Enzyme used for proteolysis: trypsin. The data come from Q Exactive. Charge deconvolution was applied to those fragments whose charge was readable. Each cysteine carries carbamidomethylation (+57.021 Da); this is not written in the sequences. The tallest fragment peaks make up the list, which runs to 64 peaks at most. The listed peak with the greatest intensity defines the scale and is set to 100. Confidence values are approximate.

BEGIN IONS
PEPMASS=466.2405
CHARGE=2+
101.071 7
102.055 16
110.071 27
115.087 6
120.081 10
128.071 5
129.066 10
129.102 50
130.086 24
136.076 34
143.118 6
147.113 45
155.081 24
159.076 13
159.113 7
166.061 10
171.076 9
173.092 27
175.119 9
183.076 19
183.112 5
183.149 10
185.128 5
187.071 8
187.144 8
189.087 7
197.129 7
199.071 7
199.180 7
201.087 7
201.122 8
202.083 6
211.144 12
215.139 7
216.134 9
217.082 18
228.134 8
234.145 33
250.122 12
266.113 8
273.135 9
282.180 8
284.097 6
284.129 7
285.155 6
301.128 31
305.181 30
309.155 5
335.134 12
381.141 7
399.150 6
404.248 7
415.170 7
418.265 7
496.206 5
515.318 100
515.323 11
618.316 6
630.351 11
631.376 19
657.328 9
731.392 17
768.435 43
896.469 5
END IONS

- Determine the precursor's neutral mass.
  A neutral mass of 930.466 Da follows from (m/z − 1.00728) × 2.

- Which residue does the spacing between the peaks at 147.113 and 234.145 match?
  Between the peaks lies a gap of 87.032, matching serine (S), for which the residue mass is 87.032.

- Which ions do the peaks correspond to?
  147.113: y1 +K; 234.145: y2 +S; 305.181: y3 +A; 418.265: y4 +L; 515.318: y5 +P; 731.392: y7 +TD; 201.087: b2 +EA; 129.102: y1-H2O; 130.086: y1-NH3; 216.134: y2-H2O; 201.122: y4-NH3(2+); 183.076: b2-H2O; 399.150: b4-H2O; 496.206: b5-H2O; 102.055: a1; 173.092: a2; 159.076: int AS; 183.149: int PL-CO; 185.128: int LA; 189.087: int TD-CO; 199.071: int TD-H2O; 211.144: int PL; 217.082: int TD; 282.180: int PLA

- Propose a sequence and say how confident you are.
  EATDPLASK
Reliability: 0.99
Also possible: none

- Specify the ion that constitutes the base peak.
  The ion y5 gives the peak at m/z 515.318; it corresponds to the last 5 residues (PLASK), charge 1+.

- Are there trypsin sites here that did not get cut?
  Zero missed sites.

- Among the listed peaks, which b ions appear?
  b2.